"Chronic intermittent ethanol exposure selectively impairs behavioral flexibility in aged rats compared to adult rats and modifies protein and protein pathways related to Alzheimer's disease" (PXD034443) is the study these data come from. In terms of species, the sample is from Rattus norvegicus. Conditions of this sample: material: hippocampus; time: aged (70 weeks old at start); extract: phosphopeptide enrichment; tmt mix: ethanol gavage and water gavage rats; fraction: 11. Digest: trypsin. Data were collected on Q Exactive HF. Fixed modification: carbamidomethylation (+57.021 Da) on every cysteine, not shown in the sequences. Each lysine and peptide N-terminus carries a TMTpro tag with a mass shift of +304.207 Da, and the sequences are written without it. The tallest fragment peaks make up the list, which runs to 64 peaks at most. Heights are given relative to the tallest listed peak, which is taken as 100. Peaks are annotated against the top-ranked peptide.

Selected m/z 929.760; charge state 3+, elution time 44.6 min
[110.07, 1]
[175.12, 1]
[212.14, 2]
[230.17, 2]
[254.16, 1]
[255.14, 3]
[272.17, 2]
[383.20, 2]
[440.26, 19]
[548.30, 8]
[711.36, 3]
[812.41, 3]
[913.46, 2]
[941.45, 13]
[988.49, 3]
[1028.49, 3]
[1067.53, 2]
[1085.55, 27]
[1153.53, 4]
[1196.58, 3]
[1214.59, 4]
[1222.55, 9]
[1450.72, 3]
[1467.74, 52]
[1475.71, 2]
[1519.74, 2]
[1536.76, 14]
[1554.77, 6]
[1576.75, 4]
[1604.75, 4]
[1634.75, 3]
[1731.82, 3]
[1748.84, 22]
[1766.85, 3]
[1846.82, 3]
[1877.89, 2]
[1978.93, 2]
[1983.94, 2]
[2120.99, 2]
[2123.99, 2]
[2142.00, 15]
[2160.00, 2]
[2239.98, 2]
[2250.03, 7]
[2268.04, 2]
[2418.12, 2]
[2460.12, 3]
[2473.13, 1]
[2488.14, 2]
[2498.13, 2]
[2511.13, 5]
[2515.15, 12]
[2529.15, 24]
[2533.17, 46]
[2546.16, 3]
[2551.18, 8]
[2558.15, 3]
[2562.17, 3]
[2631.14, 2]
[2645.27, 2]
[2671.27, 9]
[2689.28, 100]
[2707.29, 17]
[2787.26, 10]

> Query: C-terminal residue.
Arginine, written R.

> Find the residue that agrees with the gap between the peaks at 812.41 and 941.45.
The residue mass of glutamate (E) is 129.04, which matches the gap of 129.04.

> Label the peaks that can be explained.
{"175.12": "y1+", "272.17": "y2+", "440.26": "y4+", "988.49": "y10+", "1085.55": "y11+", "1214.59": "y12+", "1467.74": "y14+", "1634.75": "y15+", "1846.82": "y17+", "2239.98": "y20+", "548.30": "b3+", "711.36": "b4+", "812.41": "b5+", "941.45": "b6+", "1153.53": "b8+", "254.16": "y2-H2O+", "255.14": "y2-NH3+", "1067.53": "y11-H2O+", "1196.58": "y12-H2O+", "1450.72": "y14-NH3+", "1536.76": "y15-H3PO4+", "1748.84": "y17-H3PO4+", "1877.89": "y18-H3PO4+", "1978.93": "y19-H3PO4+", "2142.00": "y20-H3PO4+", "1222.55": "b9-H3PO4+", "1475.71": "b11-H3PO4+", "1604.75": "b12-H3PO4+", "1983.94": "b17-H3PO4+", "2120.99": "b18-H3PO4+", "2250.03": "b19-H3PO4+", "2418.12": "b21-H3PO4+", "913.46": "a6+", "2787.26": "precursor+", "383.20": "internal PRE", "110.07": "Imm-H"}

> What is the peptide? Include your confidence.
  GADYTEPDS(+79.97)PREPPGGAHEPAPR (0.99)